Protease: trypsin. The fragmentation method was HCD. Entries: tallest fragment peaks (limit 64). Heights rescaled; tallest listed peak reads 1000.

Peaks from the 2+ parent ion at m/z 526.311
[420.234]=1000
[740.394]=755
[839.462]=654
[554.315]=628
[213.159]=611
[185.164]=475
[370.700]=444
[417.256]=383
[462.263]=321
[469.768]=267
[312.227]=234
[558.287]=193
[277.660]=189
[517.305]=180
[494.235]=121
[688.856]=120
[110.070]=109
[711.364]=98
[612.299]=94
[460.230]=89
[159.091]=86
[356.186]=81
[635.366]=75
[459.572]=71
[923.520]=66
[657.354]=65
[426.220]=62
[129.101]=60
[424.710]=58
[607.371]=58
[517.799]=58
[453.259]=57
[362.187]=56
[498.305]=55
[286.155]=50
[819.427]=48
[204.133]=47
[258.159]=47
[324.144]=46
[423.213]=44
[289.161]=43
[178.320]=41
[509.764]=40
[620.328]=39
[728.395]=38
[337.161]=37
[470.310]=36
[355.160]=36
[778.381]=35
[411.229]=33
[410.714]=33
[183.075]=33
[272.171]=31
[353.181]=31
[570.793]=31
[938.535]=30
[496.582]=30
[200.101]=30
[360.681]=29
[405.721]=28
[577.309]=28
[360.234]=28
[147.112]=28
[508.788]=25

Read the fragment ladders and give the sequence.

The precursor at m/z 526.311, charge 2+, has a neutral mass of 1050.607 Da.

Take water plus a proton (19.018) as the start and read the y series from the C-terminus:
y1 147.112: +128.094 = K
y3 360.234: +213.122 = a gap that could be G + R, or N + V
y4 417.256: +57.022 = G
y5 554.315: +137.059 = H
y6 740.394: +186.079 = W
y7 839.462: +99.068 = V
y8 938.535: +99.073 = V
From the final y ion to the whole peptide (MH+): 113.08 = L/I

b ladder as read from the N-terminus, with a proton (1.007) as the base:
b2 213.159: +212.152 = a gap that could be L/I + V
b3 312.227: +99.068 = V
b4 498.305: +186.078 = W
b5 635.366: +137.061 = H

What the steps support is LVVWHG{213.122}K; they leave the rest open. L is written for L/I.

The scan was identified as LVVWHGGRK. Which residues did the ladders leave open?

213.122: GR, 213.123 by calculation
Total: 1050.609 Da calculated, 1050.607 Da from the precursor.

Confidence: 0.99
Fragment assignments: imm(H) at 110.070, y1-H2O at 129.101, y1 at 147.112, imm(W) at 159.091, a2 at 185.164, b2 at 213.159, int. VW-CO at 258.159, y5^2 at 277.660, int. VW at 286.155, b3 at 312.227, int. WH at 324.144, y3 at 360.234, y6-NH3^2 at 362.187, y6^2 at 370.700, y4 at 417.256, y7^2 at 420.234, int. VWH at 423.213, b8^2 at 453.259, y8^2 at 469.768, a4 at 470.310, b4 at 498.305, prec-H2O^2 at 517.305, prec-NH3^2 at 517.799, y5 at 554.315, a5 at 607.371, b5 at 635.366, y6 at 740.394, y7 at 839.462, y8 at 938.535